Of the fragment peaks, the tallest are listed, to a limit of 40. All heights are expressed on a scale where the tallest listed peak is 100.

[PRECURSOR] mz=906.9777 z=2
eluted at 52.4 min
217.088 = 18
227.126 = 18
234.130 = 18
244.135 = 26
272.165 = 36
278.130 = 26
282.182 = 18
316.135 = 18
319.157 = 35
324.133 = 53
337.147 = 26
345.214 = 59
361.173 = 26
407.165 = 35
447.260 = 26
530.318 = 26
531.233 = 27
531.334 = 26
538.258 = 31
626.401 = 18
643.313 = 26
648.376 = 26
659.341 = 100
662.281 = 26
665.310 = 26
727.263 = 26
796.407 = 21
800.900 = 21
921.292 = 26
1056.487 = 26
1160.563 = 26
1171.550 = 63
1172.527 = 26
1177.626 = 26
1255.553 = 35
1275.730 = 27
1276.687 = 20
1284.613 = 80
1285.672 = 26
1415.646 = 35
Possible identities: {"EGHTIVGVFTIPDKDGK": 0.90}
Modifications: none | Elemental formula: C81H129N21O26 | Monoisotopic mass: 1811.9418 Da | Precursor mass error: -0.5 ppm | Backbone bonds with an ion: 3 of 16 | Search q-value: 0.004 | Order not shown by the fragments: E1-H3, T4-I11, P12-D13, K14-K17
Interpreted peaks: 447.26 y4, 659.34 y6, 324.13 b3, 407.17 b4-H2O, 796.41 b15-H2O 2+

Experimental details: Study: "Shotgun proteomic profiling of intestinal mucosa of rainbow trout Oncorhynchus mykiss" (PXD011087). This sample is of Oncorhynchus mykiss origin. Recorded for this sample: material: posterior intestinal mucosa; treatment: Yersinia ruckeri biotype 2 (A7959-11) bath exposure; time: 3 days post exposure; extract: FASP tryptic digest. The protease here was trypsin. Spectrometer: TripleTOF 5600.